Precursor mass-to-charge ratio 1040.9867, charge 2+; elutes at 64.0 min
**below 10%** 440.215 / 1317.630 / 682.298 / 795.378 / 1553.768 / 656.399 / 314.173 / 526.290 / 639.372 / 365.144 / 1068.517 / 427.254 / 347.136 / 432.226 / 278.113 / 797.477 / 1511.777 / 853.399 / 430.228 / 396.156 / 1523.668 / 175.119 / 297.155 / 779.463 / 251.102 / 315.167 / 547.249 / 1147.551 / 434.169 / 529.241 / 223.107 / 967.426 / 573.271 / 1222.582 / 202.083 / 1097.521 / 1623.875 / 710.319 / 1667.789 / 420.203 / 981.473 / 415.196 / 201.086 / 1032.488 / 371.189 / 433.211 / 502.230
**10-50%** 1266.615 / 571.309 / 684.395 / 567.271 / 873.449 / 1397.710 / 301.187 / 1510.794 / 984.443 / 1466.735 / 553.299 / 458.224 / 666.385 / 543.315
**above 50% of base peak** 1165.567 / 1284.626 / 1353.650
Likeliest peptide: YSYNSLSTPSSVIDFNMR
Conf.: 99%
Molecular formula: C91H137N23O31S; Theoretical neutral mass: 2079.9572 Da; Error: +0.8 ppm; Backbone bonds with an ion: 14 of 17; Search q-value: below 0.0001; Neutral mass: 2079.959 Da; Order taken from the database: Y1-S2, S11-V12, N16-M17
Explained peaks: 175.119: y1, 202.083: int(NS), 223.107: a2, 251.102: b2, 278.113: int(YN), 297.155: int(NSL-H2O), 315.167: int(NSL), 347.136: int(SYN-H2O), 365.144: int(SYN), 396.156: b3-H2O, 420.203: y3, 567.271: y4, 682.298: y5, 710.319: b6-H2O, 795.378: y6, 981.473: y8, 1032.488: prec-NH3++, 1068.517: y9, 1147.551: y10-H2O, 1165.567: y10, 1266.615: y11, 1353.650: y12, 1466.735: y13, 1553.768: y14, 1667.789: y15

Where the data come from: The sample material stems from Maribacter sp. MAR_2009_72. Sample conditions: strain: MAR_2009_72 (DSM 29384); material: cells; medium: HaHa_100V with 0.3 g/L casamino acids; treatment: galactose; dose: 2 g/L; time: harvest at OD600 0.25. Digestion was done with trypsin. Note that the data were acquired on Q Exactive HF with HCD fragmentation.